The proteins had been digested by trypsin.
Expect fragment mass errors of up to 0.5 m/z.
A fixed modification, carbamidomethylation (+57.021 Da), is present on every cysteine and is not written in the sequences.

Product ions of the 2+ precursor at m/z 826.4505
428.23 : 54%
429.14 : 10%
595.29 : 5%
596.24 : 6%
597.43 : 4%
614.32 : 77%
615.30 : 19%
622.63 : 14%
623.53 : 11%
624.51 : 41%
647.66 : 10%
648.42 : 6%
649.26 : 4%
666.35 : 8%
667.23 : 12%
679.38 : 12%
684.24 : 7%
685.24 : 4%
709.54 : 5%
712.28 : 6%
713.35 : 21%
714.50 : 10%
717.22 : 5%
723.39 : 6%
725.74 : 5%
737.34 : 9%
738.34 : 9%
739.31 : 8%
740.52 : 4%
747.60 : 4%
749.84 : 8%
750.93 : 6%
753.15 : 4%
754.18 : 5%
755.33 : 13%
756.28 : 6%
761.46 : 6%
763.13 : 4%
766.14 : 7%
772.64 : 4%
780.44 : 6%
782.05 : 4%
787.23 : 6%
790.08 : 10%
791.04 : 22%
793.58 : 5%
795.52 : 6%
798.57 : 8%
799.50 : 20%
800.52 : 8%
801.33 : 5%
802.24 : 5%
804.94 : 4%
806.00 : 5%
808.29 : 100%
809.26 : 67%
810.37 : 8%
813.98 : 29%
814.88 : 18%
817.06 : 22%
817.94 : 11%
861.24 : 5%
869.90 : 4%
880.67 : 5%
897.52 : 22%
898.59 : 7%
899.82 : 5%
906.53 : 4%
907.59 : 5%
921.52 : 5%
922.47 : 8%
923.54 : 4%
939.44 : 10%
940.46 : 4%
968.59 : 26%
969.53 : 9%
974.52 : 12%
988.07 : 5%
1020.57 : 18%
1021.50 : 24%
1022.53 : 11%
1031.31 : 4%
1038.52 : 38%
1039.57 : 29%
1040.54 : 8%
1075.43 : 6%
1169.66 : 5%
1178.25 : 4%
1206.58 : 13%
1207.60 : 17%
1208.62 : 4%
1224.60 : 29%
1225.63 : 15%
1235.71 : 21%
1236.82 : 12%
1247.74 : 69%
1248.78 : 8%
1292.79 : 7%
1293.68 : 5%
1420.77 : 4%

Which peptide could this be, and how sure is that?
- SGNTGPVAAALVWPVGR - confident

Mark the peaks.
428.23 y4 | 614.32 y5 | 713.35 y6 | 897.52 y8 | 968.59 y9 | 1039.57 y10 | 1235.71 y12 | 1292.79 y13 | 684.24 b8 | 755.33 b9 | 939.44 b11 | 1038.52 b12 | 1224.60 b13 | 1420.77 b15 | 595.29 b7-H2O | 596.24 b7-NH3 | 666.35 b8-H2O | 667.23 b8-NH3 | 737.34 b9-H2O | 738.34 b9-NH3 | 808.29 b10-H2O | 921.52 b11-H2O | 922.47 b11-NH3 | 1020.57 b12-H2O | 1021.50 b12-NH3 | 1206.58 b13-H2O | 1207.60 b13-NH3 | 429.14 y4 isotope | 615.30 y5 isotope | 685.24 b8 isotope | 714.50 y6 isotope | 756.28 b9 isotope | 809.26 b10-H2O isotope | 898.59 y8 isotope | 923.54 b11-NH3 isotope | 940.46 b11 isotope | 969.53 y9 isotope | 1040.54 y10 isotope | 1208.62 b13-NH3 isotope | 1225.63 b13 isotope | 1236.82 y12 isotope

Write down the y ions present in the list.
y4, y5, y6, y8, y9, y10, y12 and y13.

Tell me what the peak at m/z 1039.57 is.
The ion y10 accounts for m/z 1039.57: the last 10 residues (AAALVWPVGR), charge 1+.

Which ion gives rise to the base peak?
The peak at m/z 808.29 belongs to b10-H2O, i.e. the first 10 residues (SGNTGPVAAA), charge 1+ after loss of water.